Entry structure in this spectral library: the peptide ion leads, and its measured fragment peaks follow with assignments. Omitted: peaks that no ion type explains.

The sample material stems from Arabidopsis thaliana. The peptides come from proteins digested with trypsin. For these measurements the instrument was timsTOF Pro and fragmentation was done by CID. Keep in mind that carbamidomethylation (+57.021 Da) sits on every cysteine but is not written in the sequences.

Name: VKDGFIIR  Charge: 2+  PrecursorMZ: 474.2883
x = 720.415; relInt = 100; label = y6 / x = 605.385; relInt = 44; label = y5 / x = 848.513; relInt = 28; label = y7 / x = 416.245; relInt = 13; label = y7-NH3++ / x = 548.363; relInt = 8; label = y4 / x = 320.127; relInt = 4; label = internal DGF / x = 588.355; relInt = 3; label = y5-NH3 / x = 343.207; relInt = 3; label = b3
x = 433.215; relInt = 3; label = internal DGFI
Conf.: confident